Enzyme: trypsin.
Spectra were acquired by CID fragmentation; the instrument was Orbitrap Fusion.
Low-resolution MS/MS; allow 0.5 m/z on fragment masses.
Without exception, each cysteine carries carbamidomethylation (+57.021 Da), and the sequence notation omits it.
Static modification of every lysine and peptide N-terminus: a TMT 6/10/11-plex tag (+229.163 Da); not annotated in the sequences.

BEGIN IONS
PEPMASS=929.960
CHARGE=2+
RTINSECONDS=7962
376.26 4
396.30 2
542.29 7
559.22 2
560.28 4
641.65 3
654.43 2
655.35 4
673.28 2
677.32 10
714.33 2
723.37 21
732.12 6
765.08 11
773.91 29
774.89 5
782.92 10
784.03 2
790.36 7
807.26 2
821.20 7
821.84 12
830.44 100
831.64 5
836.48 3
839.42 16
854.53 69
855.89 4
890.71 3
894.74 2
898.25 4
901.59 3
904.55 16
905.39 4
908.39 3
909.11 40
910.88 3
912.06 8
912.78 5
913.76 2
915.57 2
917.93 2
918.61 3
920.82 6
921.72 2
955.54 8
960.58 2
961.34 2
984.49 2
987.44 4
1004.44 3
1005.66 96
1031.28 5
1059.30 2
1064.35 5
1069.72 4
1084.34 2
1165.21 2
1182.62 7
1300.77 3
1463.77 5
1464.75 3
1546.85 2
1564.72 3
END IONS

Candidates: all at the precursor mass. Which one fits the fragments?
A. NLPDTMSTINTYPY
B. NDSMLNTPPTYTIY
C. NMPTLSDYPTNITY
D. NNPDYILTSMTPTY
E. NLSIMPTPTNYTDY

B, that is, NDSMLNTPPTYTIY. Count of matched b and y ions: 1 for A, 13 for B, 3 for C, 2 for D and 0 for E.

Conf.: 99%
Assignments: 396.30 y3; 559.22 y4; 854.53 y7; 955.54 y8; 1069.72 y9; 677.32 b4; 790.36 b5; 904.55 b6; 1005.66 b7; 1300.77 b10; 1463.77 b11; 1564.72 b12; 542.29 y4-NH3; 836.48 y7-H2O; 987.44 b7-H2O; 1546.85 b12-H2O; 905.39 b6 isotope; 1464.75 b11 isotope